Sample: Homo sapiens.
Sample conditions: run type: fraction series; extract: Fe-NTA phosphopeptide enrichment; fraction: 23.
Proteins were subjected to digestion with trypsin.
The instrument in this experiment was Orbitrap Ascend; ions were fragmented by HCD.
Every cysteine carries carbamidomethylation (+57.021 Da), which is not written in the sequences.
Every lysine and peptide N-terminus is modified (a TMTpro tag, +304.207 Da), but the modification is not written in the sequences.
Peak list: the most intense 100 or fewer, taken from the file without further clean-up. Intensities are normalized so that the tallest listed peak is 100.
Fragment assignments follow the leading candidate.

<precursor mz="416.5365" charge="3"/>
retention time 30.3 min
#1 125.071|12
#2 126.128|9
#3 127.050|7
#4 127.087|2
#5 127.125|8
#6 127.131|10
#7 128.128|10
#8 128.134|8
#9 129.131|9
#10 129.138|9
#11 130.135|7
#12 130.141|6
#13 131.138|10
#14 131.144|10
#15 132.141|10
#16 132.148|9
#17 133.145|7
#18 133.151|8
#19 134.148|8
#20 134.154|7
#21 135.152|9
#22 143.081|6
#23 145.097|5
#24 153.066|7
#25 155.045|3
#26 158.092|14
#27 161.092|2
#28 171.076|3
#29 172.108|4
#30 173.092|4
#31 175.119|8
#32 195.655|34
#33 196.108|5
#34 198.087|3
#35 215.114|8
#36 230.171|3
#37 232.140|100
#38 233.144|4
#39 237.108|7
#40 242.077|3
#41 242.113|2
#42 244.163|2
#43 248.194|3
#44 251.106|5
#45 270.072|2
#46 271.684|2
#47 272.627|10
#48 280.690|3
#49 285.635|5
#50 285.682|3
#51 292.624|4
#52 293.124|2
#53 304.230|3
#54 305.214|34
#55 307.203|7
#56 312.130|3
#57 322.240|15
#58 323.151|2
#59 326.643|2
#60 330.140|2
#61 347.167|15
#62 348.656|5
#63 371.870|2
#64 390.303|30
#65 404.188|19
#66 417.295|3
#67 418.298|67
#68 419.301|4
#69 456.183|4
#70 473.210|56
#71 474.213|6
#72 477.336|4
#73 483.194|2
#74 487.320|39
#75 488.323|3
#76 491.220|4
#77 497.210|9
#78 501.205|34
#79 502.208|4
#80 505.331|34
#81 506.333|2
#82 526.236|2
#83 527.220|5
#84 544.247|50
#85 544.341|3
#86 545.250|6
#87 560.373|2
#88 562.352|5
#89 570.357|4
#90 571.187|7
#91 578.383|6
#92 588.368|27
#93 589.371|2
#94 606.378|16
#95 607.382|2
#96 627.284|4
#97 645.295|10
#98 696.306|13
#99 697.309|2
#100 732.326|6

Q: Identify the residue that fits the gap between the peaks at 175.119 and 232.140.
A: A gap of 57.021 fits glycine (G), residue mass 57.021.

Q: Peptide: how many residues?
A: Number of residues: 9.

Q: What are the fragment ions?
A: y1 +R at 175.119 | y2 +G at 232.140 | y3 +D at 347.167 | y4 +G at 404.188 | y5 +S[Phospho] at 571.187 | b1 +I at 418.298 | b2 +S at 505.331 | b3 +T at 606.378 | y1-NH3 at 158.092 | y2-NH3 at 215.114 | y3-NH3 at 330.140 | y5-H3PO4 at 473.210 | y5-H3PO4++ at 237.108 | y6-H3PO4 at 544.247 | y6-H3PO4++ at 272.627 | y7-H3PO4 at 645.295 | y7-H3PO4++ at 323.151 | y8-H3PO4 at 732.326 | b2-H2O at 487.320 | b3-H2O at 588.368 | a1 at 390.303 | a2 at 477.336 | a3 at 578.383 | TA-CO internal at 145.097 | TA internal at 173.092 | tag ion at 305.214 | reporter ion at 126.128 | reporter ion at 127.125 | reporter ion at 127.131 | reporter ion at 128.128 | reporter ion at 128.134 | reporter ion at 129.131 | reporter ion at 129.138 | reporter ion at 130.135 | reporter ion at 130.141 | reporter ion at 131.138 | reporter ion at 131.144 | reporter ion at 132.141 | reporter ion at 132.148 | reporter ion at 133.145 | reporter ion at 133.151 | reporter ion at 134.148 | reporter ion at 134.154 | reporter ion at 135.152 | y2 isotope at 233.144 | b1 isotope at 419.301 | y5-H3PO4 isotope at 474.213 | b2-H2O isotope at 488.323 | b2 isotope at 506.333 | y6-H3PO4 isotope at 545.250 | b3-H2O isotope at 589.371 | b3 isotope at 607.382

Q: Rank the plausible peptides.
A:
#1 ISTAS[Phospho]GDGR [high]

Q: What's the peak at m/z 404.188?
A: The ion at m/z 404.188 is y4, corresponding to the last 4 residues (GDGR), charge 1+.